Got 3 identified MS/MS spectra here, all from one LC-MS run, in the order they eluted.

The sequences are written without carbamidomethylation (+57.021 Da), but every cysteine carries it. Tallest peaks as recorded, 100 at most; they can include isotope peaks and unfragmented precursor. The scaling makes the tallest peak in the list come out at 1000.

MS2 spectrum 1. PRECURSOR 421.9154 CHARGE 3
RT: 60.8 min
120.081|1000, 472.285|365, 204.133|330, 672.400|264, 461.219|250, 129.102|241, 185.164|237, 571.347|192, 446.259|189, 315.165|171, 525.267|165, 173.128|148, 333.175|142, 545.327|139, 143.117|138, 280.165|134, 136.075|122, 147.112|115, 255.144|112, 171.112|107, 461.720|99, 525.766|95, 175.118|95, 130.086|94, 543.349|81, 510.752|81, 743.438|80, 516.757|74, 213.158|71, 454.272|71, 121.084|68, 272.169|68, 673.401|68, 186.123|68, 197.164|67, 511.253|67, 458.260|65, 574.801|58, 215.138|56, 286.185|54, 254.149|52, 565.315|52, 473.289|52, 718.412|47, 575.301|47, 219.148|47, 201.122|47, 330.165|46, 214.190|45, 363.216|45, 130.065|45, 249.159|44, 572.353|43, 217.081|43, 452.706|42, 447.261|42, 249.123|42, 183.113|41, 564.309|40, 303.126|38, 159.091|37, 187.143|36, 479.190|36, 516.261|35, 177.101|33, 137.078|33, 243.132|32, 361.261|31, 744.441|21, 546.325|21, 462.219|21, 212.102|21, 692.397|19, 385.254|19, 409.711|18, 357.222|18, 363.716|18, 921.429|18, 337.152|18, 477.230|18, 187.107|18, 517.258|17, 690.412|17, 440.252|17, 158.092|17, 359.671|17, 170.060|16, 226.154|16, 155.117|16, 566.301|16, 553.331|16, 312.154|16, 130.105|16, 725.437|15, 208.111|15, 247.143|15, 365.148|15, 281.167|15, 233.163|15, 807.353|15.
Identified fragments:
147.112	y1
204.133	y2
333.175	y3
446.259	y4
545.327	y5
692.397	y6
458.260	b4
571.347	b5
718.412	b6
129.102	y1-H2O
130.086	y1-NH3
186.123	y2-H2O
187.107	y2-NH3
315.165	y3-H2O
440.252	b4-H2O
553.331	b5-H2O
214.190	a2
543.349	a5
690.412	a6
312.154	internal-ISE-H2O
330.165	internal-ISE
477.230	internal-SELF
120.081	immonium F
121.084	immonium F isotope
130.105	y1-H2O isotope
447.261	y4 isotope
572.353	b5 isotope
Sequences that fit:
#1 KISELFVLEGK via the M+1 peak 0.99
Molecular formula: C59H99N13O17

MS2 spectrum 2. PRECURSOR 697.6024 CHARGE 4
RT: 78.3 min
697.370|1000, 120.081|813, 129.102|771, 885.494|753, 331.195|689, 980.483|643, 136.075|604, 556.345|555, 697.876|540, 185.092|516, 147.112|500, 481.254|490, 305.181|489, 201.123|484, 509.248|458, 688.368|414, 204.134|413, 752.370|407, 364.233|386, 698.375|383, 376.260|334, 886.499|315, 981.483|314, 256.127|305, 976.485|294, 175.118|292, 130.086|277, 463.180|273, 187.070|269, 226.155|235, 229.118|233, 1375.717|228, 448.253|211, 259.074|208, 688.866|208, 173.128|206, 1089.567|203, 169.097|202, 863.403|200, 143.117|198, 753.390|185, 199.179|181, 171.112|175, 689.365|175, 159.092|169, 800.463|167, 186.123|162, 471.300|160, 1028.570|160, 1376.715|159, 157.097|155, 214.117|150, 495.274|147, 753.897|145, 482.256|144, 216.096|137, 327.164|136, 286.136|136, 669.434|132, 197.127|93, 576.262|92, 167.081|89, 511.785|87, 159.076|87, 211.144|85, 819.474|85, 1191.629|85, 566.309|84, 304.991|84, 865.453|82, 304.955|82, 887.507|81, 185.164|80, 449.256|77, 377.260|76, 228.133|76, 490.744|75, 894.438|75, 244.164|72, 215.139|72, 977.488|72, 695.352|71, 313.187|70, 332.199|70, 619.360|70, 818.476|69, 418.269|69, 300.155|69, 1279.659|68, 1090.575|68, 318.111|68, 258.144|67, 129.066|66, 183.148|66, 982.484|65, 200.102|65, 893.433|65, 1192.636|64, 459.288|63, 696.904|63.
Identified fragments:
147.112	y1
331.195	y3
459.288	y4
556.345	y5
186.123	y5+++
669.434	y6
800.463	y7
1028.570	y9
1191.629	y10
1375.717	y12
688.368	y12++
364.233	b3
495.274	b4
566.309	b5
695.352	b6
752.370	b7
865.453	b8
980.483	b9
490.744	b9++
129.102	y1-H2O
130.086	y1-NH3
313.187	y3-H2O
157.097	y3-H2O++
894.438	y16-H2O++
199.179	a2
286.136	internal-GID
300.155	internal-EGI
318.111	internal-GEM
463.180	internal-PSYD
576.262	internal-PSYDL
136.075	immonium Y
332.199	y3 isotope
688.866	y12++ isotope
689.365	y12++ 2nd isotope
981.483	b9 isotope
982.484	b9 2nd isotope
1192.636	y10 isotope
1376.715	y12 isotope
Sequences that fit:
#1 ILHMAEGIDIGEMPSYDLMLPKPSK via the M+2 peak 0.99
Molecular formula: C124H201N29O37S3

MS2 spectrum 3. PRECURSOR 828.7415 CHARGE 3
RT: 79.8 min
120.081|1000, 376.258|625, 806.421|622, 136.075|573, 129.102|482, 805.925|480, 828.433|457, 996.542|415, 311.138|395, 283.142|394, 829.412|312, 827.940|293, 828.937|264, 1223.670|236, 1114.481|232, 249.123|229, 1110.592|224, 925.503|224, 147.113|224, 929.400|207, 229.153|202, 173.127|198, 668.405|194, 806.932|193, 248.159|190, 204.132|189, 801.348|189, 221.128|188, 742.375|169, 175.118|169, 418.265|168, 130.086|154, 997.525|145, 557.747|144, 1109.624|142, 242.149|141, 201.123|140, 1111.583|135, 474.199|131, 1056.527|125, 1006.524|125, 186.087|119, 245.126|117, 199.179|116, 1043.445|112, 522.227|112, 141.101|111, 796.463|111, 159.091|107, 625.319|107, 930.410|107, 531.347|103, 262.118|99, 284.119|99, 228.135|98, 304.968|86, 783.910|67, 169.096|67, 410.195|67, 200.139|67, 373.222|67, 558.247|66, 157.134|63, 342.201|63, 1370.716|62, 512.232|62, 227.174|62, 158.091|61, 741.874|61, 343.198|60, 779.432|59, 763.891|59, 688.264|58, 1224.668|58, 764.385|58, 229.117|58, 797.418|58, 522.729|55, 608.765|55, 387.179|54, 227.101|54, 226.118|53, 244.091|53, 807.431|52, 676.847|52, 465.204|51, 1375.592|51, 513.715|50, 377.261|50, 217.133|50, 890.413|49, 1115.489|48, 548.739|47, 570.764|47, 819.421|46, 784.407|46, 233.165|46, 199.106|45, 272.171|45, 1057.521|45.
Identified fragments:
147.113	y1
248.159	y2
418.265	y4
531.347	y5
668.405	y6
796.463	y7
925.503	y8
996.542	y9
1109.624	y10
1223.670	y11
688.264	b6
801.348	b7
929.400	b8
465.204	b8++
1043.445	b9
522.227	b9++
1114.481	b10
557.747	b10++
1375.592	b12
129.102	y1-H2O
130.086	y1-NH3
201.123	y4-NH3++
779.432	y7-NH3
513.715	b9-NH3++
548.739	b10-H2O++
120.081	immonium F
136.075	immonium Y
522.729	b9++ isotope
558.247	b10++ isotope
930.410	b8 isotope
1115.489	b10 isotope
1224.668	y11 isotope
Sequences that fit:
#1 SN[+0.9840]AHYNLQNAFNLAEQHLGLTK 0.85
#2 SNAHYN[+0.9840]LQNAFNLAEQHLGLTK 0.10
Molecular formula: C109H166N32O35

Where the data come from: Sample source (organism): Mus musculus. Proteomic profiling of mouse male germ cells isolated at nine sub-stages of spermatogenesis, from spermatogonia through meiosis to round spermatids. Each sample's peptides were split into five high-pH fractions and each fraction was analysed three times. Lysis in urea/thiourea/SDS buffer, DTT reduction, IAM alkylation, trypsin digestion; high-pH reversed-phase fractionation into five fractions; Ultimate 3000 nanoLC with Q Exactive HF data-dependent MS/MS. The peptides result from digestion with trypsin. Setup: Q Exactive HF, HCD.